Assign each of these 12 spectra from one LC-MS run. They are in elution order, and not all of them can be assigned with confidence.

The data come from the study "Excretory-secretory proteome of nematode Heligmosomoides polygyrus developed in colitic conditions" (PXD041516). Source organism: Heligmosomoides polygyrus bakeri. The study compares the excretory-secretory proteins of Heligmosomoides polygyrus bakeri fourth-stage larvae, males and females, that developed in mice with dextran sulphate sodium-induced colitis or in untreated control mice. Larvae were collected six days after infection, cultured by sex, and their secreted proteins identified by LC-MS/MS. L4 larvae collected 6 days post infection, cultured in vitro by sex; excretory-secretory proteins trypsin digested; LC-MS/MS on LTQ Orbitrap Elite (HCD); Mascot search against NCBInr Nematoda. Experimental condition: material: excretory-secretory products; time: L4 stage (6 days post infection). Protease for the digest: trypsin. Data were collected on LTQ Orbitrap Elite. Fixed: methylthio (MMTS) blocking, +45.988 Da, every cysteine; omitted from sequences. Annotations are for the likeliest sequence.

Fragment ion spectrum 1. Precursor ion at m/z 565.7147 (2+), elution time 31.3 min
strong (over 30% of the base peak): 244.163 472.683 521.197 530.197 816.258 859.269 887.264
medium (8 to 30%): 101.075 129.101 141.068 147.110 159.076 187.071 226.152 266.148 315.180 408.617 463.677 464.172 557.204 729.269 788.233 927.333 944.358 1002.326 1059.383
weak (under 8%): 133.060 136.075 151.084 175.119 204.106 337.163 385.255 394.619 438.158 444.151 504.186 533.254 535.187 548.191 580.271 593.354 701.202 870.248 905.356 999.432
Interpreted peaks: nothing assigned
Suggested sequence: unassigned

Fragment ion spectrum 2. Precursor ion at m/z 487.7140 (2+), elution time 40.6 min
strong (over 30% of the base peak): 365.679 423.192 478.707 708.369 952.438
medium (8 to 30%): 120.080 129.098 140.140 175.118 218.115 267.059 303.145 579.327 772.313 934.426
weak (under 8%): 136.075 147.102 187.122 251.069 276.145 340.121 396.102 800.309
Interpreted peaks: nothing assigned
Suggested sequence: no peptide assigned

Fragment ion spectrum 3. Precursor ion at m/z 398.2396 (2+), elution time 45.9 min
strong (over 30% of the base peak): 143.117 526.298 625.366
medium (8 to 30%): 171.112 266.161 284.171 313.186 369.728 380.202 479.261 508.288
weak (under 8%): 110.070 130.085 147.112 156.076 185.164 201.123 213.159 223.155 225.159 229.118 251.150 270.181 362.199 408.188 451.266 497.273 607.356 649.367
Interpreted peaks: y1 at 147.112 | y2 at 284.171 | y4 at 526.298 | y5 at 625.366 | y5++ at 313.186 | y6++ at 369.728 | b2 at 171.112 | b3 at 270.181 | b6 at 649.367 | y1-NH3 at 130.085 | y2-H2O at 266.161 | y4-H2O at 508.288 | y5-H2O at 607.356 | a2 at 143.117 | internal LV-CO at 185.164 | internal VE-CO at 201.123 | internal LV at 213.159 | internal LH-CO at 223.155 | internal VE at 229.118 | internal LH at 251.150 | internal VELH at 479.261 | immonium H at 110.070
Suggested sequence: GLVELHK (75%) or another sequence or form (25%)

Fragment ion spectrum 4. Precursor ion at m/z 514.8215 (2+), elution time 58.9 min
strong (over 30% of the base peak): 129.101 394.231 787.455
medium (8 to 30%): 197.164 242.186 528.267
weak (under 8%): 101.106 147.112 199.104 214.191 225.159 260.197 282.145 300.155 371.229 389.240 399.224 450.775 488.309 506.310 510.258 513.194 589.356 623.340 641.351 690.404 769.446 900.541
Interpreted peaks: y1 at 147.112 | y2 at 260.197 | y3 at 389.240 | y7 at 787.455 | y7++ at 394.231 | b2 at 242.186 | b7 at 769.446 | y1-H2O at 129.101 | y3-H2O at 371.229 | b2-NH3 at 225.159 | a2 at 214.191 | prec-NH3++ at 506.310 | internal IVGE at 399.224 | immonium K at 101.106
Suggested sequence: LKIVGEELK (75%) or another sequence or form (25%)

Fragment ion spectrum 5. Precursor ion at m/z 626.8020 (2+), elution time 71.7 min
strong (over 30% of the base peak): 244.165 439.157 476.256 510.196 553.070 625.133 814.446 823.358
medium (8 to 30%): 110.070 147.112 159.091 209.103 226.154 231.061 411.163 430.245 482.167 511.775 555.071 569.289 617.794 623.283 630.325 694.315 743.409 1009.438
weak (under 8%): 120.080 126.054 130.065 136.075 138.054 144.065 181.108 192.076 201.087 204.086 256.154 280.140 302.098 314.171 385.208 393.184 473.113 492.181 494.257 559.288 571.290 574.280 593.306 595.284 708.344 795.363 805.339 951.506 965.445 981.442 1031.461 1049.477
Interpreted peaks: nothing assigned
Suggested sequence: unassigned

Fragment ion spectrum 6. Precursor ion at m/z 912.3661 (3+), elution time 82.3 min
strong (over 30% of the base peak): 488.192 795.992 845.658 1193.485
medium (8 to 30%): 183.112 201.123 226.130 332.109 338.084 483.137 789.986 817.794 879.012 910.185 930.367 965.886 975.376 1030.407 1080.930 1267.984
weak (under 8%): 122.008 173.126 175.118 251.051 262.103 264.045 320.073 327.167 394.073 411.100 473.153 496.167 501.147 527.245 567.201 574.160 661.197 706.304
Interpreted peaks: y1 at 175.118 | y4 at 496.167 | y5 at 567.201 | y9 at 975.376 | y9++ at 488.192 | y16++ at 817.794 | y18++ at 930.367 | y19++ at 965.886 | y20++ at 1030.407 | y21++ at 1080.930 | y23++ at 1193.485 | y23+++ at 795.992 | y24++ at 1267.984 | y24+++ at 845.658 | b2 at 201.123 | b2-H2O at 183.112 | b3-H2O at 332.109 | a2 at 173.126 | internal TC at 251.051 | internal PQT at 327.167 | internal PQTEA at 527.245
Suggested sequence: VTCPQTEAPKPSGGPCDPSSHAGCDR (90%)
Theoretical neutral mass: 2734.0736 Da
Precursor mass error: +1.0 ppm
Cleavages seen: 11 of 25
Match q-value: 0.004
Order not fixed by the main ion series: V1-T2, P4-Q5, P9-K10, P11-D17, P18-H21, G23-D25

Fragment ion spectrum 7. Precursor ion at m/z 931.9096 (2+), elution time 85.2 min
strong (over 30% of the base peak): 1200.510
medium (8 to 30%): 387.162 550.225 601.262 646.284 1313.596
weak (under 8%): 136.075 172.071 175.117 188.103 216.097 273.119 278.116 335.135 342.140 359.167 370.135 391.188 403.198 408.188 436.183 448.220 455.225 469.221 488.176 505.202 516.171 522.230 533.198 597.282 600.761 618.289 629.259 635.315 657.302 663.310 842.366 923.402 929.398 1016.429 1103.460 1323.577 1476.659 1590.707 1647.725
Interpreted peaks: y1 at 175.117 | y3 at 469.221 | y4 at 597.282 | y6 at 842.366 | y7 at 929.398 | y8 at 1016.429 | y9 at 1103.460 | y10 at 1200.510 | y10++ at 600.761 | y11 at 1313.596 | y11++ at 657.302 | y12 at 1476.659 | y13 at 1590.707 | y14 at 1647.725 | b2 at 216.097 | b3 at 273.119 | b4 at 387.162 | b5 at 550.225 | b6 at 663.310 | b4-NH3 at 370.135 | b5-NH3 at 533.198 | b6-NH3 at 646.284 | a2 at 188.103 | a4 at 359.167 | a5 at 522.230 | a6 at 635.315 | prec-NH3++ at 923.402 | internal GN at 172.071 | internal NY at 278.116 | internal GNY at 335.135 | internal TGNY at 436.183 | internal GNYL at 448.220 | immonium Y at 136.075
Suggested sequence: NTGNYLPSSSNMQYMR (99%)
Theoretical neutral mass: 1861.8087 Da
Precursor mass error: -2.2 ppm
Cleavages seen: 12 of 15
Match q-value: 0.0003
Order not fixed by the main ion series: N1-T2, N11-M12, Y14-M15

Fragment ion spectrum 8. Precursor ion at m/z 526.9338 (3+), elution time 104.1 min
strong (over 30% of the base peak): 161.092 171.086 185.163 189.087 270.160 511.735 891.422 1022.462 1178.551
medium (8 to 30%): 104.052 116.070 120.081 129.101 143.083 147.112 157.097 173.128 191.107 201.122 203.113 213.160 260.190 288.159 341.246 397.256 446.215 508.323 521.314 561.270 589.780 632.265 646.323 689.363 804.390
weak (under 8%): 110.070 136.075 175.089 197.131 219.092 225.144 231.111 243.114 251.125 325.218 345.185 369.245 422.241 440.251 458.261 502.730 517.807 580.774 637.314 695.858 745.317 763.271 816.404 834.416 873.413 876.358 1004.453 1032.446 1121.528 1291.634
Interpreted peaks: nothing assigned
Suggested sequence: no peptide assigned

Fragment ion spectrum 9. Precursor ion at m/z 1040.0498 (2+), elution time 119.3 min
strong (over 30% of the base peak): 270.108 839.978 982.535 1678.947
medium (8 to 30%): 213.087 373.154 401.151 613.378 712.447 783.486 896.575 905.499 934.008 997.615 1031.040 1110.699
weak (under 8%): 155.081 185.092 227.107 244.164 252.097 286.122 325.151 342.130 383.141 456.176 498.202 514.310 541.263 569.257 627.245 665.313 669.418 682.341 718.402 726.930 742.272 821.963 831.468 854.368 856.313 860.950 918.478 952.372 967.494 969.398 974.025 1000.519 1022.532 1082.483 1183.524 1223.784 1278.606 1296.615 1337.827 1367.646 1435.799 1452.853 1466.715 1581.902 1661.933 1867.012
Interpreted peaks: y2 at 244.164 | y4 at 514.310 | y5 at 613.378 | y6 at 712.447 | y7 at 783.486 | y8 at 896.575 | y9 at 997.615 | y10 at 1110.699 | y11 at 1223.784 | y12 at 1337.827 | y12++ at 669.418 | y13 at 1452.853 | y13++ at 726.930 | y14 at 1581.902 | y15 at 1678.947 | y15++ at 839.978 | y16++ at 905.499 | y17 at 1867.012 | y17++ at 934.008 | y18++ at 982.535 | b2 at 213.087 | b3 at 270.108 | b4 at 401.151 | b5 at 498.202 | b6 at 627.245 | b7 at 742.272 | b8 at 856.313 | b9 at 969.398 | b10 at 1082.483 | b11 at 1183.524 | b12 at 1296.615 | b13 at 1367.646 | b14 at 1466.715 | b17++ at 918.478 | y15-NH3 at 1661.933 | y15-NH3++ at 831.468 | y18-NH3++ at 974.025 | b3-H2O at 252.097 | b4-H2O at 383.141 | b9-NH3 at 952.372 | b12-H2O at 1278.606 | a2 at 185.092 | a4 at 373.154 | prec-H2O++ at 1031.040 | internal PG at 155.081 | internal PGM at 286.122 | internal PED at 342.130 | internal PEDN at 456.176 | internal PEDNI at 569.257 | internal PEDNIL at 682.341
Suggested sequence: DPGMPEDNILTLAVVNRPK (99%)
Theoretical neutral mass: 2078.0830 Da
Precursor mass error: +1.0 ppm
Cleavages seen: 16 of 18
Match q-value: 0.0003
From protein: Venom allergen/ancylostoma secreted protein-like 3 isoform 1 (G4XWX0)
Order not fixed by the main ion series: N16-R17, P18-K19

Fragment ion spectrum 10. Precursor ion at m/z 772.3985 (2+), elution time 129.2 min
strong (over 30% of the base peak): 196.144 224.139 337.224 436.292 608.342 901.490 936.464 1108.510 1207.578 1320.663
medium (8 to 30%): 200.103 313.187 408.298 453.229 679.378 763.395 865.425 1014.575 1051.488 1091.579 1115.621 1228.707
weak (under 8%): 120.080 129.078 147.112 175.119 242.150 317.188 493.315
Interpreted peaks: nothing assigned
Suggested sequence: none found

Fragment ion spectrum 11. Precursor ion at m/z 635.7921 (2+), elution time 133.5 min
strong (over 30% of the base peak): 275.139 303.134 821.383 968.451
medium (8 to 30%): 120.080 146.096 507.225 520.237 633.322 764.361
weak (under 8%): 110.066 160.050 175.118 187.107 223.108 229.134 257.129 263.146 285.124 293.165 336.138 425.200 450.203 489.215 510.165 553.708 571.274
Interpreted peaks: nothing assigned
Suggested sequence: unidentified

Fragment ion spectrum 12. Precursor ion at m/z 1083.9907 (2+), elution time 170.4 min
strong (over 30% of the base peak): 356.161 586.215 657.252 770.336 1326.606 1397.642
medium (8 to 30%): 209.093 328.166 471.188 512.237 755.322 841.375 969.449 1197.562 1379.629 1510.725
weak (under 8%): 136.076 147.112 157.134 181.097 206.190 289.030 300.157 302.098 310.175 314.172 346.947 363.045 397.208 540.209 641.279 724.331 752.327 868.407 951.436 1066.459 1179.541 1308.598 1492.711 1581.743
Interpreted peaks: nothing assigned
Suggested sequence: unidentified